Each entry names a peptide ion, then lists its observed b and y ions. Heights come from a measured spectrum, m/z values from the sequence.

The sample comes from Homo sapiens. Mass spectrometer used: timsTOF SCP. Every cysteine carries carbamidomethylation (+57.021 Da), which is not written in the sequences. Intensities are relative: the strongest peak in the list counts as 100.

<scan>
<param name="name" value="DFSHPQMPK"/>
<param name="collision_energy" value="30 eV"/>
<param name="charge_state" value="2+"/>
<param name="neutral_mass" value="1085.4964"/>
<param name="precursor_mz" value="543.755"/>
<x>244.166 350.135 375.206 487.194 503.265 584.246 600.317 712.305 737.376 824.408 843.345</x>
<rel_int>23 21 14 16 32 6 100 46 24 40 21</rel_int>
<ion>"y2" "b3" "y3" "b4" "y4" "b5" "y5" "b6" "y6" "y7" "b7"</ion>
</scan>

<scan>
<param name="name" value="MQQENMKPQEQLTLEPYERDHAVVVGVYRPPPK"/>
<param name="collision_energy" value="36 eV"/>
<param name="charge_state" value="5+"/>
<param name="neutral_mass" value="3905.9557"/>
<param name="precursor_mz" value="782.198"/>
<x>244.166 260.106 341.218 438.271 506.801 517.208 556.335 631.250 743.345 757.436 762.291 845.481 850.411 856.504 890.386 913.525 991.534 1111.662 1115.497 1210.731 1211.647 1349.123</x>
<rel_int>42 17 59 83 51 52 71 29 48 54 56 72 66 62 63 33 23 19 32 53 37 100</rel_int>
<ion>"y2" "b2" "y3" "y4" "y9++" "b4" "y10++" "b5" "b12++" "y6" "b6" "y15++" "b14++" "y7" "b7" "y8" "y17++" "y10" "b9" "y11" "y21++" "b22++"</ion>
</scan>

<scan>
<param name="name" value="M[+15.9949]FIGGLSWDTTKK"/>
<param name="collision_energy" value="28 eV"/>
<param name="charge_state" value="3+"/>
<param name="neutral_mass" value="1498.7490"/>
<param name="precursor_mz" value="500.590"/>
<x>376.255 408.195 433.224 477.303 546.788 592.330 603.330 778.409 865.441 978.525 1035.547 1092.568</x>
<rel_int>47 60 55 61 40 100 39 57 27 33 30 39</rel_int>
<ion>"y3" "b3" "y7++" "y4" "y10++" "y5" "y11++" "y6" "y7" "y8" "y9" "y10"</ion>
</scan>

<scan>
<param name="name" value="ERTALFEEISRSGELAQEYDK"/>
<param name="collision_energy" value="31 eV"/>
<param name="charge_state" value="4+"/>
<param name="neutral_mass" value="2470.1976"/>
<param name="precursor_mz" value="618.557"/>
<x>262.140 286.151 425.203 458.236 554.246 571.320 682.304 691.831 710.365 718.388 748.373 753.341 803.397 812.894 847.431 859.939 877.416 976.473</x>
<rel_int>35 32 29 60 42 100 39 36 64 42 52 53 47 90 38 32 36 39</rel_int>
<ion>"y2" "b2" "y3" "b4" "y4" "b5" "y5" "y12++" "b12++" "b6" "y13++" "y6" "b14++" "y14++" "b7" "b15++" "y15++" "b8"</ion>
</scan>

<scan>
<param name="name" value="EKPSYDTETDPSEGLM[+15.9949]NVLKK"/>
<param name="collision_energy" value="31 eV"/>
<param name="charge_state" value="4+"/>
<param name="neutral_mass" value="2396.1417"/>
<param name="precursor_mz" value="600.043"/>
<x>275.208 355.198 388.292 411.187 431.265 442.230 459.776 475.709 487.360 567.813 601.403 605.293 616.339 673.853 720.320 724.377 748.439 788.898 821.368 839.422 861.523 896.935 918.544 950.410 955.902 1047.587 1134.619 1231.672</x>
<rel_int>55 62 85 25 100 44 92 85 27 95 18 69 98 81 52 72 33 66 25 99 42 64 70 39 5 19 41 43</rel_int>
<ion>"y2" "b3" "y3" "b7++" "y7++" "b4" "y8++" "b8++" "y4" "y10++" "y5" "b5" "y11++" "y12++" "b6" "y13++" "y6" "y14++" "b7" "y15++" "y7" "y16++" "y8" "b8" "b17++" "y9" "y10" "y11"</ion>
</scan>

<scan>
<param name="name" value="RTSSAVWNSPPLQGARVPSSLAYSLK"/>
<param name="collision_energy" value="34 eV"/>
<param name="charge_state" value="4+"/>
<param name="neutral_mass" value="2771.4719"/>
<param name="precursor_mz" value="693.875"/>
<x>432.220 451.728 495.244 503.257 510.292 602.326 738.912 788.405 843.981 868.477 892.507 902.448 936.023 965.530 993.044</x>
<rel_int>49 85 83 62 51 100 75 61 81 33 37 55 59 36 68</rel_int>
<ion>"b4" "b8++" "b9++" "b5" "y4" "b6" "y14++" "b7" "y16++" "y8" "y17++" "b8" "y18++" "y9" "y19++"</ion>
</scan>

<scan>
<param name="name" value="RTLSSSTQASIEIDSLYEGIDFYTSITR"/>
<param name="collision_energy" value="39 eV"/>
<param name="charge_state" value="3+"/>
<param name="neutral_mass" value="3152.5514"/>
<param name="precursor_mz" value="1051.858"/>
<x>276.167 389.251 431.225 466.743 476.283 501.748 545.304 558.290 566.801 577.330 631.323 632.336 651.322 687.865 732.854 740.394 745.378 788.894 789.396 832.912 845.436 861.442 887.462 926.968 932.480 946.967 991.489 1002.489 1019.512 1020.000 1068.031 1076.542 1111.547 1115.573 1132.596 1134.056 1172.595 1261.619 1261.638 1301.637</x>
<rel_int>35 58 46 70 55 49 19 52 67 54 45 46 70 62 41 42 65 60 41 42 40 45 55 11 31 56 69 52 30 46 54 100 74 34 20 91 22 21 15 24</rel_int>
<ion>"y2" "y3" "b8++" "b9++" "y4" "y8++" "b5" "y9++" "b11++" "y5" "b12++" "b6" "y11++" "b13++" "y12++" "y6" "b14++" "b15++" "y13++" "y14++" "b16++" "b8" "y7" "b17++" "b9" "y16++" "b18++" "y8" "b10" "b19++" "y18++" "b20++" "y19++" "y9" "b11" "b21++" "y10" "y22++" "b12" "y11"</ion>
</scan>

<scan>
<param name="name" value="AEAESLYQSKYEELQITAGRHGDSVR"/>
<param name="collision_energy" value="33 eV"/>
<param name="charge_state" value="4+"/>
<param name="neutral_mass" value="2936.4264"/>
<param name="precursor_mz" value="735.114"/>
<x>401.167 442.228 477.747 488.199 528.271 584.813 601.283 648.842 705.384 769.905 883.449 979.437</x>
<rel_int>45 85 66 59 75 100 39 75 85 53 97 45</rel_int>
<ion>"b4" "y8++" "y9++" "b5" "y10++" "y11++" "b6" "y12++" "y13++" "y14++" "y8" "b9"</ion>
</scan>

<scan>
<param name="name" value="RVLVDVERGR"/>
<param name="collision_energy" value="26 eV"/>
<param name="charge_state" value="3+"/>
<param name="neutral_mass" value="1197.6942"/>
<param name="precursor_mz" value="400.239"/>
<x>232.140 308.680 366.193 369.261 388.242 415.728 468.329 472.270 517.284 521.804 583.356 616.353 682.425 731.379 811.467 830.448</x>
<rel_int>30 100 83 40 42 32 46 78 44 99 82 36 47 40 41 29</rel_int>
<ion>"y2" "y5++" "y6++" "b3" "y3" "y7++" "b4" "y8++" "y4" "y9++" "b5" "y5" "b6" "y6" "b7" "y7"</ion>
</scan>

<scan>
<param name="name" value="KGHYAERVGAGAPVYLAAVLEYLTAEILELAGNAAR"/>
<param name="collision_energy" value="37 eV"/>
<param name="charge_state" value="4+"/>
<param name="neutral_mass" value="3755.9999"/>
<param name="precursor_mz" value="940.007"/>
<x>317.193 431.236 488.258 559.295 578.820 614.338 672.379 801.421 906.481 914.505 941.495 956.015 1012.557 1027.589</x>
<rel_int>59 30 34 50 99 100 44 60 83 40 60 64 47 21</rel_int>
<ion>"y3" "y4" "y5" "y6" "y11++" "y12++" "y7" "y8" "b18++" "y9" "b8" "b19++" "b20++" "y10"</ion>
</scan>

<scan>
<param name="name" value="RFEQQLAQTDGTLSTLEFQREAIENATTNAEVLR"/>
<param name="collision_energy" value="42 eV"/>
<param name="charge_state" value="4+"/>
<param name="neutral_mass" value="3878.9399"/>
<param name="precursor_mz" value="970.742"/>
<x>516.314 551.786 561.278 587.351 701.370 701.394 744.876 788.392 802.421 802.442 838.916 873.458 903.489 1001.516 1046.027 1088.569</x>
<rel_int>38 71 18 41 100 48 77 25 26 30 54 23 33 43 6 15</rel_int>
<ion>"y4" "b9++" "b4" "y5" "y13++" "y6" "b13++" "b14++" "b6" "y7" "b15++" "b7" "y8" "b8" "y18++" "y10"</ion>
</scan>

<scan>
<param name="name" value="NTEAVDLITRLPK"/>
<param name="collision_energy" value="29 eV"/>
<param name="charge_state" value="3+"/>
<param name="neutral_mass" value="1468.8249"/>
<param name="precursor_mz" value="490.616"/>
<x>244.166 345.140 357.250 364.245 416.178 420.787 478.300 513.351 527.835 563.353 614.398 627.874 630.273 678.398 727.482 840.567 856.441 955.594</x>
<rel_int>40 30 60 22 20 55 41 30 50 39 100 31 60 42 76 34 29 30</rel_int>
<ion>"y2" "b3" "y3" "y6++" "b4" "y7++" "y8++" "y4" "y9++" "y10++" "y5" "y11++" "b6" "y12++" "y6" "y7" "b8" "y8"</ion>
</scan>

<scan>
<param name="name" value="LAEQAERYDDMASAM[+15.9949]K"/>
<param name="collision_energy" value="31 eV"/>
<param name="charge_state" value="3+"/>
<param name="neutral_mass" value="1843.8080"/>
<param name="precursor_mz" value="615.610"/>
<x>294.148 314.171 365.185 399.709 442.230 452.217 523.254 596.267 602.260 654.295 666.782 702.300 766.329 769.322 830.851 849.859 866.369 884.349 1403.593</x>
<rel_int>58 58 60 73 44 58 53 54 100 40 53 81 79 45 67 76 64 52 44</rel_int>
<ion>"y2" "b3" "y3" "b7++" "b4" "y4" "y5" "b10++" "y10++" "y6" "y11++" "y12++" "y13++" "y7" "y14++" "b15++" "y15++" "y8" "y12"</ion>
</scan>

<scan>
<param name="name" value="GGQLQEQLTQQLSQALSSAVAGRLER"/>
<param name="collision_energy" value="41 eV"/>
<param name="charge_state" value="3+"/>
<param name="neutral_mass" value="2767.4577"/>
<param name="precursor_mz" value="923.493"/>
<x>243.109 351.206 356.193 400.741 479.775 484.251 523.291 579.833 613.294 615.352 679.381 701.405 722.897 741.353 779.439 843.468 854.437 907.498 958.021 958.543 1014.563 1078.593 1083.543 1143.114 1207.143 1324.686 1539.776</x>
<rel_int>69 62 100 65 76 35 52 30 17 49 31 22 48 55 46 44 41 27 67 27 23 54 34 31 43 37 26</rel_int>
<ion>"b3" "y6++" "b4" "y7++" "y9++" "b5" "y10++" "y11++" "b6" "y12++" "y13++" "y6" "y14++" "b7" "y15++" "y16++" "b8" "y17++" "y18++" "y9" "y19++" "y20++" "b10" "y21++" "y22++" "b12" "b14"</ion>
</scan>